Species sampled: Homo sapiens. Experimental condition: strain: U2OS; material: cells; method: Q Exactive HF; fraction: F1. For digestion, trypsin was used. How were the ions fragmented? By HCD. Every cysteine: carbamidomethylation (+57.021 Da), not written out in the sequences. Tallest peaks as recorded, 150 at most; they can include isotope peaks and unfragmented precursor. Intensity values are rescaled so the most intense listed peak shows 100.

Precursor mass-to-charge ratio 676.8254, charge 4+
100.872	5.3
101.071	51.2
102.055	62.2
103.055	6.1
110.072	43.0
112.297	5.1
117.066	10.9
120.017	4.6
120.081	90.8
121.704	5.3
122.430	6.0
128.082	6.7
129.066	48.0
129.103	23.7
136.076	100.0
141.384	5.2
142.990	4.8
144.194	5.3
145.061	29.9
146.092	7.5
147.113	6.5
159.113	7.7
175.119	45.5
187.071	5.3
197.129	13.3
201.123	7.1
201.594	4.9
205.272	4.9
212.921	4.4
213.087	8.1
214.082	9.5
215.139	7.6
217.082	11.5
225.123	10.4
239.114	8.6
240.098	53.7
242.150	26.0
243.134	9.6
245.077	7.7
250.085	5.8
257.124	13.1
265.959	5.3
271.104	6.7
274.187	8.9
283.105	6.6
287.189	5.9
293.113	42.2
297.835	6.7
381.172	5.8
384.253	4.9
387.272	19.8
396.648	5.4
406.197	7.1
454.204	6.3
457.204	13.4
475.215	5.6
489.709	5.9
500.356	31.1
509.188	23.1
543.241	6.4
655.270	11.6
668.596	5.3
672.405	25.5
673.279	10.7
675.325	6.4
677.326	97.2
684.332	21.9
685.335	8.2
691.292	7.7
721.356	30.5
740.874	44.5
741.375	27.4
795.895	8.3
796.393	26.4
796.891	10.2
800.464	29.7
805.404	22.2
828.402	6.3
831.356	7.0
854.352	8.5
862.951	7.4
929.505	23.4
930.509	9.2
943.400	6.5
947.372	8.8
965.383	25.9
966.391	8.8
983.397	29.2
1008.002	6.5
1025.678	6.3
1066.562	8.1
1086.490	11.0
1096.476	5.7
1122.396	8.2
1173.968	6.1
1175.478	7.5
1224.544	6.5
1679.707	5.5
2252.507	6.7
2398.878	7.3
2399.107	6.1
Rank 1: GSSGSVSEYEIQIEGDHEQGDLLVR
Certainty: 99%
PTMs: none | Calculated mass: 2703.2624 Da | Explained intensity: 56% | Observed mass: 2703.272 Da | Residues whose order the peaks leave open: G1-S2, S3-V6, S7-E8, E14-D16, G20-D21
Interpreted peaks: 136.076 imm Y, 102.055 imm E, 101.071 imm Q, 175.119 y1, 740.874 y13 2+, 110.072 imm H, 293.113 int(EY), 500.356 y4, 145.061 b2, 800.464 y7, 983.397 b10, 741.375 y13 2+ M+1, 796.393 y14-NH3 2+, 242.150 int(IQ), 965.383 b10-H2O, 672.405 y6, 929.505 y8, 509.188 int(SEYE), 684.332 y12 2+, 387.272 y3, 457.204 b6-H2O, 217.082 int(SE), 117.066 a2, 673.279 b8-H2O, 225.123 int(EI-H2O), 796.891 y14-NH3 2+ M+1, 243.134 int(EI), 214.082 b3-H2O, 930.509 y8 M+1, 274.187 y2, 966.391 b10-H2O M+1, 854.352 b9, 795.895 y14-H2O 2+, 1066.562 y9, 691.292 b8, 215.139 int(EI-CO), 406.197 int(YEI), 271.104 b4-H2O, 1224.544 b12, 1096.476 b11, 475.215 b6, 187.071 int(EG)